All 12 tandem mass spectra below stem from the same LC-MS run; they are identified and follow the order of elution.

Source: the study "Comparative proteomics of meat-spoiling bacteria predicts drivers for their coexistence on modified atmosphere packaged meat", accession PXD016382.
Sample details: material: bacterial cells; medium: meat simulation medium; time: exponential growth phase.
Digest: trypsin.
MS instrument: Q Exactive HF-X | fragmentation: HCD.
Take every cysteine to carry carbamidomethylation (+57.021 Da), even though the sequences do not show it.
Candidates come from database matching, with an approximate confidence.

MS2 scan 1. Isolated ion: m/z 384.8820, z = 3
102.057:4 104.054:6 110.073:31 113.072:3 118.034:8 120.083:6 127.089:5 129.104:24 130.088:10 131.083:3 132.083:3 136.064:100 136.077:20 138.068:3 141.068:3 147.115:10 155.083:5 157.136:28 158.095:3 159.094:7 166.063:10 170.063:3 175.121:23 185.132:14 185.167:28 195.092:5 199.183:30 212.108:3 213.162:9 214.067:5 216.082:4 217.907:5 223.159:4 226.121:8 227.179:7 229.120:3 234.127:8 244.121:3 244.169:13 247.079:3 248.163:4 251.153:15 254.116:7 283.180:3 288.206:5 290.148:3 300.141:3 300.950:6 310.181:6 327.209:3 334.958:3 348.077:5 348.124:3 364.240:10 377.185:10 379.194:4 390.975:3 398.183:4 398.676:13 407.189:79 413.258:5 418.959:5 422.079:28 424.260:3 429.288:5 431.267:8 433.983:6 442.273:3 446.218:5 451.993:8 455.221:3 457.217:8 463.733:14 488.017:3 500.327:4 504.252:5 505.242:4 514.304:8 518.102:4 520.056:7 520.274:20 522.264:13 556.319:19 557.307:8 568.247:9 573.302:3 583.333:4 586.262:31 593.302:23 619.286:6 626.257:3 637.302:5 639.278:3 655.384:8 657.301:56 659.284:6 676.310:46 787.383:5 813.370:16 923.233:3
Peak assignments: 175.12 -> y1 +R; 290.15 -> y2 +D; 377.19 -> y3 +S; 505.24 -> y4 +Q; 619.29 -> y5 +N; 676.31 -> y6 +G; 813.37 -> y7 +H; 407.19 -> y7(2+); 463.73 -> y8(2+) +I; 520.27 -> y9(2+) +L; 227.18 -> b2 +IL; 158.10 -> y1-NH3; 244.12 -> y4-H2O(2+); 659.28 -> y6-NH3; 398.18 -> y7-H2O(2+); 398.68 -> y7-NH3(2+); 455.22 -> y8-NH3(2+); 199.18 -> a2; 364.24 -> int. LIH; 110.07 -> imm. H
Candidate peptides:
- ILIHGNQSDR, probability 99%
Matched intensity: 31%
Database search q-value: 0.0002

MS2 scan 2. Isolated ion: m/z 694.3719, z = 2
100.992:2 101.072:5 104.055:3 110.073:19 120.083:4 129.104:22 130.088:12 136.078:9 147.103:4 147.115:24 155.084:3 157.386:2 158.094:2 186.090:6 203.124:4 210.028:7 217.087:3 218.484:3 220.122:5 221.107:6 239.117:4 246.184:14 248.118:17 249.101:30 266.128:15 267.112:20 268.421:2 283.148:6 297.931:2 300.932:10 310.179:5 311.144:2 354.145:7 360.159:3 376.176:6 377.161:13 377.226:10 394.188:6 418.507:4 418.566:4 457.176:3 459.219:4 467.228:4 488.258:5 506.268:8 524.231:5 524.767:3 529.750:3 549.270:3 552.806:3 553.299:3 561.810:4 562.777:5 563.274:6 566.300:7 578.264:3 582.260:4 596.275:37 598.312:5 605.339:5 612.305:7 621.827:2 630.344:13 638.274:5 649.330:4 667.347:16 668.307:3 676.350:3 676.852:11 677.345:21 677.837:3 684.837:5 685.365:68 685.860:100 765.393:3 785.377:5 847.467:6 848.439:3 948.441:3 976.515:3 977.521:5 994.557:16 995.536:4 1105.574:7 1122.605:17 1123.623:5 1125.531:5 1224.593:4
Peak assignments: 147.12 -> y1 +K; 246.18 -> y2 +V; 377.23 -> y3 +M; 506.27 -> y4 +E; 605.34 -> y5 +V; 994.56 -> y8 +FNK; 1122.61 -> y9 +Q; 561.81 -> y9(2+); 630.34 -> y10(2+) +H; 266.13 -> b2 +QH; 394.19 -> b3 +Q; 129.10 -> y1-H2O; 130.09 -> y1-NH3; 488.26 -> y4-H2O; 977.52 -> y8-NH3; 1105.57 -> y9-NH3; 552.81 -> y9-H2O(2+); 553.30 -> y9-NH3(2+); 621.83 -> y10-NH3(2+); 248.12 -> b2-H2O; 249.10 -> b2-NH3; 376.18 -> b3-H2O; 377.16 -> b3-NH3; 524.23 -> b4-NH3; 638.27 -> b5-NH3; 765.39 -> b6-H2O; 1125.53 -> b9-NH3; 562.78 -> b9-H2O(2+); 563.27 -> b9-NH3(2+); 1224.59 -> b10-NH3; 612.31 -> b10-H2O(2+); 101.07 -> a1; 685.37 -> precursor-H2O(2+); 685.86 -> precursor-NH3(2+); 104.06 -> imm. M; 110.07 -> imm. H; 120.08 -> imm. F
Candidate peptides:
- QHQFNKVEMVK, probability 99%
Matched intensity: 63%
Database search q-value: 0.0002

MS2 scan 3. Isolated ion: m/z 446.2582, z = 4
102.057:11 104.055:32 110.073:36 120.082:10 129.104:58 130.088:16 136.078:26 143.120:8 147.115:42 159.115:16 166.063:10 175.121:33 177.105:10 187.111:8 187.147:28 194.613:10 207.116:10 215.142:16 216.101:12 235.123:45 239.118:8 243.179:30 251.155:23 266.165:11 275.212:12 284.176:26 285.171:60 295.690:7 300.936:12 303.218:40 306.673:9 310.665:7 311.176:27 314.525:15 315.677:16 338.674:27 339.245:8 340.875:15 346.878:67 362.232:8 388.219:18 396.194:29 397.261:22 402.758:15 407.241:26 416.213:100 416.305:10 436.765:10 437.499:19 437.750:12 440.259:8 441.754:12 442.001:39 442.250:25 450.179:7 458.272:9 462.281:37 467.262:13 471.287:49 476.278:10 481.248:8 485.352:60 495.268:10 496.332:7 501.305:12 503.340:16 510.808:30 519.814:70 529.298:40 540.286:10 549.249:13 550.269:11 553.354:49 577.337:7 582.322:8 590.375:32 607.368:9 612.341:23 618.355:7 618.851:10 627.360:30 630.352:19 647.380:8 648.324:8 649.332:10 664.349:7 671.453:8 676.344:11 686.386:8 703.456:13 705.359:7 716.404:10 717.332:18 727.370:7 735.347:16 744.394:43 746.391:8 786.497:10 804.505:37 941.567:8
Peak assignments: 175.12 -> y1 +R; 303.22 -> y2 +K; 416.31 -> y3 +I; 503.34 -> y4 +S; 590.38 -> y5 +S; 295.69 -> y5(2+); 703.46 -> y6 +I; 804.51 -> y7 +T; 402.76 -> y7(2+); 941.57 -> y8 +H; 471.29 -> y8(2+); 314.53 -> y8(3+); 519.81 -> y9(2+) +P; 346.88 -> y9(3+); 627.36 -> y11(2+) +TN; 285.17 -> b2 +RQ; 416.21 -> b3 +M; 529.30 -> b4 +I; 630.35 -> b5 +T; 315.68 -> b5(2+); 744.39 -> b6 +N; 540.29 -> b9(2+) +PHT; 786.50 -> y7-H2O; 462.28 -> y8-H2O(2+); 510.81 -> y9-H2O(2+); 618.36 -> y11-H2O(2+); 618.85 -> y11-NH3(2+); 612.34 -> b5-H2O; 306.67 -> b5-H2O(2+); 727.37 -> b6-NH3; 481.25 -> b8-NH3(2+); 388.22 -> a3; 501.31 -> a4; 441.75 -> precursor-H2O(4+); 442.00 -> precursor-NH3(4+); 187.15 -> int. IT-CO; 215.14 -> int. IT; 216.10 -> int. TN; 235.12 -> int. PH; 239.12 -> int. HT; 104.06 -> imm. M; 110.07 -> imm. H; 442.25 -> precursor-NH3(4+) 13C
Candidate peptides:
- RQMITNPHTISSIKR, probability 99%
Matched intensity: 56%
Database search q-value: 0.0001

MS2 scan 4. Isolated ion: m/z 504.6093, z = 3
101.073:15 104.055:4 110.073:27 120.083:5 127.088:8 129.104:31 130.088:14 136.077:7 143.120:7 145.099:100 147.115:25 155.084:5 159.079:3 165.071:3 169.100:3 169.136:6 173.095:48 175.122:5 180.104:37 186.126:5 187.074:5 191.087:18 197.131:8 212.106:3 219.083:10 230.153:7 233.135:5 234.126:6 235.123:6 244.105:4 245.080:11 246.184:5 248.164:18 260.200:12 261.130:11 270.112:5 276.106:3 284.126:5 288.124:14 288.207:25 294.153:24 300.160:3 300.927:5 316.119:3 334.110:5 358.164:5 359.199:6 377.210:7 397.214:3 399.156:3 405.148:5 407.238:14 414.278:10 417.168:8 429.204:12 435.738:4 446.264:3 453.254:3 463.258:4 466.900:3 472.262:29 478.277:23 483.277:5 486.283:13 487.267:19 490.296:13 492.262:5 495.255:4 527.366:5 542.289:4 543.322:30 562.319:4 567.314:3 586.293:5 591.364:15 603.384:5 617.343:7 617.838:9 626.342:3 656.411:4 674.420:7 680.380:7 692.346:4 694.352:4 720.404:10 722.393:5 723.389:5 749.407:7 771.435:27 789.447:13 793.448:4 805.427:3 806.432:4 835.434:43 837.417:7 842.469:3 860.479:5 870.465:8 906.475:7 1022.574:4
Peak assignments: 147.12 -> y1 +K; 260.20 -> y2 +L; 446.26 -> y4 +GE; 543.32 -> y5 +P; 680.38 -> y6 +H; 1022.57 -> y9 +TQL; 562.32 -> y10(2+) +T; 626.34 -> y11(2+) +Q; 261.13 -> b2 +LM[+15.9949]; 129.10 -> y1-H2O; 130.09 -> y1-NH3; 617.34 -> y11-H2O(2+); 617.84 -> y11-NH3(2+); 197.13 -> b2-CH4SO; 233.14 -> a2; 483.28 -> precursor-CH4SO(3+); 101.07 -> imm. Q; 104.06 -> imm. M; 110.07 -> imm. H
Candidate peptides:
- LM[+15.9949]QTTQLHPGELK, probability 99%
Matched intensity: 21%
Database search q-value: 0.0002
Probably co-isolated: M[+15.9949]ADAIIETK, 2+, precursor 504.26. Ions: 219.08 -> b2; 248.16 -> y2; 334.11 -> b3; 377.21 -> y3; 405.15 -> b4; 490.30 -> y4; 674.42 -> y6; 789.45 -> y7; 860.48 -> y8

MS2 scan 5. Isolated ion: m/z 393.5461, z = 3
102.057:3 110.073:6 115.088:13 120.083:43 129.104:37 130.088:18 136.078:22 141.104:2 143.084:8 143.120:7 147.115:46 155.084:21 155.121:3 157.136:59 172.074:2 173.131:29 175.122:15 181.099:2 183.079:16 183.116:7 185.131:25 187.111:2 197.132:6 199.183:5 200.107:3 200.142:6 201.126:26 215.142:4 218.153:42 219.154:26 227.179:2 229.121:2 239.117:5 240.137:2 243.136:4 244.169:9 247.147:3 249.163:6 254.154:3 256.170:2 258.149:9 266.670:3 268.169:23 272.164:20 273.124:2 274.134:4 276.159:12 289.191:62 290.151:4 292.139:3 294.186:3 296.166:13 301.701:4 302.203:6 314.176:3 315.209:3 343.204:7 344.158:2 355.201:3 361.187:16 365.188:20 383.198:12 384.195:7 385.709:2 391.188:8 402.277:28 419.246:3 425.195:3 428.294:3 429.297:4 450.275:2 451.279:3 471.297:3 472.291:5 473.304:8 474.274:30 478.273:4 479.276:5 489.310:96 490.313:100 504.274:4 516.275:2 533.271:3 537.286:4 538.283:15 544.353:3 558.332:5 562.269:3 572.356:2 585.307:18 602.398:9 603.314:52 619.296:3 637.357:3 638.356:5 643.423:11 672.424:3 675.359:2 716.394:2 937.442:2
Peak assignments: 147.12 -> y1 +K; 276.16 -> y2 +E; 391.19 -> y3 +D; 504.27 -> y4 +I; 619.30 -> y5 +D; 937.44 -> y8 +NGF; 533.27 -> y9(2+) +K; 675.36 -> b6; 129.10 -> y1-H2O; 130.09 -> y1-NH3; 258.15 -> y2-H2O; 102.06 -> imm. E; 120.08 -> imm. F
Candidate peptides:
- IKNGFDIDEK, probability 90%
Matched intensity: 15%
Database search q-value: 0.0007

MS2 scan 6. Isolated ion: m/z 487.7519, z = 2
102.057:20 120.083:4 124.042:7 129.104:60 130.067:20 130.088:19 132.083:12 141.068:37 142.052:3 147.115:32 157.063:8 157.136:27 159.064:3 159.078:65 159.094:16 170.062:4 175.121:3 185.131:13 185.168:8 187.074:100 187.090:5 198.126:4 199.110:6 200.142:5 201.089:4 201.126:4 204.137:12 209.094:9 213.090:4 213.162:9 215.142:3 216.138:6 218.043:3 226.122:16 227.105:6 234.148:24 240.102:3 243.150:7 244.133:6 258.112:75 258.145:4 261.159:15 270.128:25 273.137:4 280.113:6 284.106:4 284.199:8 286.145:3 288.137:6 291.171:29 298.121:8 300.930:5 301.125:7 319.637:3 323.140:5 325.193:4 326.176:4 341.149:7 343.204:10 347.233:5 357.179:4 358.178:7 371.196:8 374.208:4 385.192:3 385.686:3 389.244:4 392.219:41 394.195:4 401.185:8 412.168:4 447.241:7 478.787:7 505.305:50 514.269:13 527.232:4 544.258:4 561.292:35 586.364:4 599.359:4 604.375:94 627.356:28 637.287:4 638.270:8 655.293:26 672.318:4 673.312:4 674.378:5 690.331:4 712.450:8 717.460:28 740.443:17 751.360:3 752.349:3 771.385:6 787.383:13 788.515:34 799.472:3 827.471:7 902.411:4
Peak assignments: 147.12 -> y1 +K; 389.24 -> y3 +LE; 561.29 -> y5 +GD; 674.38 -> y6 +L; 187.07 -> b2 +GE; 129.10 -> y1-H2O; 130.09 -> y1-NH3; 258.15 -> y2-H2O; 544.26 -> y5-NH3; 771.39 -> y7-NH3; 159.08 -> a2; 286.15 -> int. LGD; 357.18 -> int. ENL; 102.06 -> imm. E
Candidate peptides:
- GENLGDLEK, probability 98%
Matched intensity: 27%
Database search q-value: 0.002

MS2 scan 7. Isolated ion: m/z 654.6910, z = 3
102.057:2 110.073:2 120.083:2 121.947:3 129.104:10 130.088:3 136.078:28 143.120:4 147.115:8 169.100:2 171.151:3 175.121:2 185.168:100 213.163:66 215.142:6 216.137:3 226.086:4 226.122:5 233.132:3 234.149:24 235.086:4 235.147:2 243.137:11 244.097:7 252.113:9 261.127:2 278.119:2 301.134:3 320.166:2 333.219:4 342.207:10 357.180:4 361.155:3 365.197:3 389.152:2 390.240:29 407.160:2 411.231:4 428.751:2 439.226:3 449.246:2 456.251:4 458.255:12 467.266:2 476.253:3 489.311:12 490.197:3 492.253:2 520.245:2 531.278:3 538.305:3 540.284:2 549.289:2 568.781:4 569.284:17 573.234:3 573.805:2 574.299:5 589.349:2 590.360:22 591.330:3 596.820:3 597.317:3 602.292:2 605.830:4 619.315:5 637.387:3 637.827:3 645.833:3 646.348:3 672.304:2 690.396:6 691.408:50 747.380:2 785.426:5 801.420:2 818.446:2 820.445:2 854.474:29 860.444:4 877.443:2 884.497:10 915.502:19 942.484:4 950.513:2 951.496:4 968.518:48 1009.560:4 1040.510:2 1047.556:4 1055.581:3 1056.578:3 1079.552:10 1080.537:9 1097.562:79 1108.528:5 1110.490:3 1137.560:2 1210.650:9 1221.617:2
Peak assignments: 147.12 -> y1 +K; 476.25 -> y5; 818.45 -> y8 +QTL; 915.50 -> y9 +P; 458.26 -> y9(2+); 646.35 -> y12(2+) +NVY; 785.43 -> b8; 884.50 -> b9 +V; 1047.56 -> b10 +Y; 130.09 -> y1-NH3; 801.42 -> y8-NH3; 449.25 -> y9-H2O(2+); 531.28 -> y10-NH3(2+); 637.83 -> y12-NH3(2+); 129.10 -> a2; 136.08 -> imm. Y
Candidate peptides:
- VGLSDKANVYPQTLSGGQK, probability 90%
Matched intensity: 14%
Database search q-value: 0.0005
Probably co-isolated: VLENYTTVGVSK, 2+, precursor 655.36. Ions: 213.16 -> b2; 234.15 -> y2; 333.22 -> y3; 342.21 -> b3; 390.24 -> y4; 456.25 -> b4; 489.31 -> y5; 590.36 -> y6; 619.32 -> b5; 691.41 -> y7; 854.47 -> y8; 968.52 -> y9; 1097.56 -> y10; 1210.65 -> y11

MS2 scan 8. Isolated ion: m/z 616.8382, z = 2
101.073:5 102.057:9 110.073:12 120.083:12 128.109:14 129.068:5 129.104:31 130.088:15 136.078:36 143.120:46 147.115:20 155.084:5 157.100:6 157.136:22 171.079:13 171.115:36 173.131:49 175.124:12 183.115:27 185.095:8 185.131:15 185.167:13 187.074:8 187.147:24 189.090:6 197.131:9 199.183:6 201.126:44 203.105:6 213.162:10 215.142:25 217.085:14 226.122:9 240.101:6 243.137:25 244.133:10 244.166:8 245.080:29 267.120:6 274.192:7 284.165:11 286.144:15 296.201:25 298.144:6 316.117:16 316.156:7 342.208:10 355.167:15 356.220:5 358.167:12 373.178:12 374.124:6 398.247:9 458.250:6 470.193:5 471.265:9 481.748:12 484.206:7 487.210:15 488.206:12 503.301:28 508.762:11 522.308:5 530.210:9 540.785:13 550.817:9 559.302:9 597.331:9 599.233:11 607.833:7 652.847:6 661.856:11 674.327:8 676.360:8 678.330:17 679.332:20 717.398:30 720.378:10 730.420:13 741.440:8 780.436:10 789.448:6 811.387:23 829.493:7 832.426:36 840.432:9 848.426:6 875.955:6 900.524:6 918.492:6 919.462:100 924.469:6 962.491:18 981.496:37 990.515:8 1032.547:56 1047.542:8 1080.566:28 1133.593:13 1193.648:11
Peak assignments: 175.12 -> y1 +R; 503.30 -> y4 +SLQ; 717.40 -> y6 +VD; 832.43 -> y7 +D; 919.46 -> y8 +S; 1032.55 -> y9 +L; 1133.59 -> y10 +T; 201.13 -> b2 +VT; 183.12 -> b2-H2O; 296.20 -> b3-H2O; 597.33 -> b6-H2O; 173.13 -> a2; 607.83 -> precursor-H2O(2+); 298.14 -> int. LSD-H2O; 316.16 -> int. LSD; 101.07 -> imm. Q
Candidate peptides:
- VTLSDVDSLQR, probability 99%
Matched intensity: 30%
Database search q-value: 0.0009
Probably co-isolated: ALEEIDAETLK, 2+, precursor 616.33. Ions: 147.12 -> y1; 185.13 -> b2; 676.36 -> y6; 789.45 -> y7; 918.49 -> y8; 1047.54 -> y9

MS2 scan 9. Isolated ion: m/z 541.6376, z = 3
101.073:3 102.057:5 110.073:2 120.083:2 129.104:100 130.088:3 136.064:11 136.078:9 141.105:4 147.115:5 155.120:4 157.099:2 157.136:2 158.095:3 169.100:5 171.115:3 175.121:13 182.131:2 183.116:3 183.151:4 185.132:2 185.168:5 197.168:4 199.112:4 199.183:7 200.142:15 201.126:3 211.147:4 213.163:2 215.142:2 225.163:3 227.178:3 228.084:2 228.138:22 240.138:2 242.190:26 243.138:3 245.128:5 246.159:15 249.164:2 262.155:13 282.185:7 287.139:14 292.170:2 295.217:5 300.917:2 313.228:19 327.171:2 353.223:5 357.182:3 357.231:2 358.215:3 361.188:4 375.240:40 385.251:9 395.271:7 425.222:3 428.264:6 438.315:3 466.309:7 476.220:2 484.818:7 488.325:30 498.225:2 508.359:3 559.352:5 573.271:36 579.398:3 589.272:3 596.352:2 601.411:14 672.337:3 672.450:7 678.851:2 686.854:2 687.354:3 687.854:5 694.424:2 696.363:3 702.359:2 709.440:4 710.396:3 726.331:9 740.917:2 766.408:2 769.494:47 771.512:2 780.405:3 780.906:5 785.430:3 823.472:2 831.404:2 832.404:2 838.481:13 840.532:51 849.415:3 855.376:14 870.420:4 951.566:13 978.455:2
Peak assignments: 175.12 -> y1 +R; 246.16 -> y2 +A; 361.19 -> y3 +D; 476.22 -> y4 +D; 573.27 -> y5 +P; 287.14 -> y5(2+); 672.34 -> y6 +V; 785.43 -> y7 +I; 596.35 -> b5; 709.44 -> b6 +L; 838.48 -> b7 +E; 951.57 -> b8 +I; 158.10 -> y1-NH3; 101.07 -> imm. Q; 102.06 -> imm. E
Candidate peptides:
- KPIEQLEIVPDDAR, probability 95%
Matched intensity: 17%
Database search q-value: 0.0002
Probably co-isolated: EGYKELEKPTQSPALILSR, 4+, precursor 540.56. Ions: 262.16 -> y2; 375.24 -> y3; 488.33 -> y4; 601.41 -> y5; 672.45 -> y6; 849.42 -> b7

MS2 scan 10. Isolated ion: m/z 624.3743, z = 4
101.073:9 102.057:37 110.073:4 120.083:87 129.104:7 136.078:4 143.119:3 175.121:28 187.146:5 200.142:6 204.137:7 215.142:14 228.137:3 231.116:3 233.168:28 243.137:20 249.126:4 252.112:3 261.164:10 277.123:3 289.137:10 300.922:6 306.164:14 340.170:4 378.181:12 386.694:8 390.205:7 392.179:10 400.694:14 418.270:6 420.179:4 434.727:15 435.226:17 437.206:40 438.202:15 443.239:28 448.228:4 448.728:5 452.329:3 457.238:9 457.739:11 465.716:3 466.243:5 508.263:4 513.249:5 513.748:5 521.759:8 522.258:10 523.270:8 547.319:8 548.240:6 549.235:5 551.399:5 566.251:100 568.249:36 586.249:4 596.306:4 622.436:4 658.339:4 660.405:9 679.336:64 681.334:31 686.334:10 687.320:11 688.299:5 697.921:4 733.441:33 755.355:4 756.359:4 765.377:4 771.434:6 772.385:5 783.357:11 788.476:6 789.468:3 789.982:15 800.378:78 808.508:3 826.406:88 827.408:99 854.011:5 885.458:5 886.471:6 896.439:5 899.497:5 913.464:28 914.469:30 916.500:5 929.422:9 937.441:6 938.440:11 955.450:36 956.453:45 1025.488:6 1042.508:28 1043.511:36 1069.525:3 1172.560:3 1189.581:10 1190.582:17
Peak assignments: 204.14 -> y2 +GK; 418.27 -> y4 +TL; 547.32 -> y5 +E; 660.41 -> y6 +L; 789.47 -> y22(3+); 452.33 -> b4; 551.40 -> b5 +V; 622.44 -> b6 +A; 808.51 -> b8 +AD; 697.92 -> b13(2+); 733.44 -> b14(2+) +A; 789.98 -> b15(2+) +I; 854.01 -> b16(2+) +Q; 129.10 -> y1-H2O; 771.43 -> y7-NH3; 899.50 -> y8-NH3; 101.07 -> imm. Q; 102.06 -> imm. E; 136.08 -> imm. Y
Candidate peptides:
- KPLLVAADVYRPAAIQQLETLGK, probability 90%
Matched intensity: 11%
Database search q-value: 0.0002
Probably co-isolated: LTNHGYNIEFIEMMR, 3+, precursor 623.31. Ions: 175.12 -> y1; 215.14 -> b2; 306.16 -> y2; 437.21 -> y3; 466.24 -> b4; 523.27 -> b5; 566.25 -> y4; 679.34 -> y5; 686.33 -> b6; 800.38 -> b7; 826.41 -> y6; 913.46 -> b8; 955.45 -> y7; 1042.51 -> b9; 1189.58 -> b10

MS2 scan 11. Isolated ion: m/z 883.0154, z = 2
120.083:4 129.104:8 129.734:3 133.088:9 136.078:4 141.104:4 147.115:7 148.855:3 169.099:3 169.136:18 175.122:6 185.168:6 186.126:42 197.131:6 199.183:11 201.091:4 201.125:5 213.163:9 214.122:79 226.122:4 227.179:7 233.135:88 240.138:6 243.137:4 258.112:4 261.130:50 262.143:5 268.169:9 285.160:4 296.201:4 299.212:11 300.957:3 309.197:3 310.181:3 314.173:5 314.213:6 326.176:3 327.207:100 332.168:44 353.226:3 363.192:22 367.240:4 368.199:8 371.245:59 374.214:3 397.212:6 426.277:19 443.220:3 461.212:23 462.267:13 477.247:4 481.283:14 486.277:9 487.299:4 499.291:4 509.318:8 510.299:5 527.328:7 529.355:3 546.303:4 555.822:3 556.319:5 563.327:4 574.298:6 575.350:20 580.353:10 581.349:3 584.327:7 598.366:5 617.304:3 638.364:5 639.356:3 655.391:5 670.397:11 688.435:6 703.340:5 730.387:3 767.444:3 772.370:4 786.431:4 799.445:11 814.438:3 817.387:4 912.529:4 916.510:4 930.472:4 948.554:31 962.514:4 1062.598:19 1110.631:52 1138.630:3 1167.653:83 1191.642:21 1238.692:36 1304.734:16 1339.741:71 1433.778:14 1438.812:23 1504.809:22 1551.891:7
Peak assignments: 175.12 -> y1 +R; 371.25 -> y3 +PV; 486.28 -> y4 +D; 670.40 -> y6 +AI; 799.45 -> y7 +E; 912.53 -> y8 +I; 1110.63 -> y10 +PT; 555.82 -> y10(2+); 1167.65 -> y11 +G; 584.33 -> y11(2+); 1238.69 -> y12 +A; 1339.74 -> y13 +T; 1438.81 -> y14 +V; 1551.89 -> y15 +L; 214.12 -> b2 +NV; 327.21 -> b3 +L; 426.28 -> b4 +V; 527.33 -> b5 +T; 598.37 -> b6 +A; 655.39 -> b7 +G; 581.35 -> y5-H2O; 767.44 -> y15-H2O(2+); 309.20 -> b3-H2O; 310.18 -> b3-NH3; 509.32 -> b5-H2O; 510.30 -> b5-NH3; 580.35 -> b6-H2O; 638.36 -> b7-NH3; 186.13 -> a2; 299.21 -> a3; 169.14 -> int. PV-CO; 185.17 -> int. VL-CO; 197.13 -> int. PV; 201.09 -> int. EA; 201.13 -> int. VT; 213.16 -> int. VL; 226.12 -> int. AGP; 243.14 -> int. IE; 296.20 -> int. LVT-H2O; 314.21 -> int. LVT; 326.18 -> int. IDP; 397.21 -> int. AIDP
Candidate peptides:
- NVLVTAGPTIEAIDPVR, probability 90%
Matched intensity: 56%
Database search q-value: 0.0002

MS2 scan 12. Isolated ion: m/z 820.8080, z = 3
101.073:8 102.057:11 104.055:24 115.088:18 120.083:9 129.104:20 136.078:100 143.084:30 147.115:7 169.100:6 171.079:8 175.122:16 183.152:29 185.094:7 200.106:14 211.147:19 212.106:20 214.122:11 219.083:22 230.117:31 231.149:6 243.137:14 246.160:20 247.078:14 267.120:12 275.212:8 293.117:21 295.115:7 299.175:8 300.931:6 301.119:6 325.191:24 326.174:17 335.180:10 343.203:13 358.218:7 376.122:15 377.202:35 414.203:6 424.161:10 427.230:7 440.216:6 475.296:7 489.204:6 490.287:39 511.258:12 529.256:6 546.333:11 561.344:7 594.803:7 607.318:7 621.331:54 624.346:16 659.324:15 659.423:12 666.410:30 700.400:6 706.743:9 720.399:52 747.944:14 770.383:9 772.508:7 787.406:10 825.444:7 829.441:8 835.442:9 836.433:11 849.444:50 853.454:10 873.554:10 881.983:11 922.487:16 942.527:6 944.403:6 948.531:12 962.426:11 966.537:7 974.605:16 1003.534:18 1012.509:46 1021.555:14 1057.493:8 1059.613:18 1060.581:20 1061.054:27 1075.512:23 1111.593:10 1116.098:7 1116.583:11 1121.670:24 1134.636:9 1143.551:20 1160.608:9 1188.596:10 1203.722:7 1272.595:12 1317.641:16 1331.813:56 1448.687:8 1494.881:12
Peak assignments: 147.12 -> y1 +K; 275.21 -> y2 +K; 475.30 -> y4 +AE; 546.33 -> y5 +A; 659.42 -> y6 +L; 772.51 -> y7 +I; 873.55 -> y8 +T; 974.61 -> y9 +T; 1121.67 -> y10 +F; 561.34 -> y10(2+); 1331.81 -> y12 +PI; 666.41 -> y12(2+); 1494.88 -> y13 +Y; 747.94 -> y13(2+); 1059.61 -> y19(2+); 706.74 -> y19(3+); 230.12 -> b2 +QT; 343.20 -> b3 +L; 853.45 -> b8; 966.54 -> b9 +L; 129.10 -> y1-H2O; 212.11 -> b2-H2O; 325.19 -> b3-H2O; 326.17 -> b3-NH3; 835.44 -> b8-H2O; 836.43 -> b8-NH3; 948.53 -> b9-H2O; 1111.59 -> b10-H2O; 101.07 -> a1; 299.18 -> int. NAL; 301.12 -> int. DNA; 358.22 -> int. PIF; 414.20 -> int. LDNA; 511.26 -> int. PLDNA; 624.35 -> int. PLDNAL; 102.06 -> imm. E; 120.08 -> imm. F; 136.08 -> imm. Y
Candidate peptides:
- QTLPLDNALYPIFTTILAAEKK, probability 99%
Matched intensity: 39%
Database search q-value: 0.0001
Probably co-isolated: AAAQNGWIEEEKIVMETLLGMK, 3+, precursor 821.10. Ions: 143.08 -> b2; 214.12 -> b3; 335.18 -> y3; 922.49 -> y8; 1021.56 -> y9; 1134.64 -> y10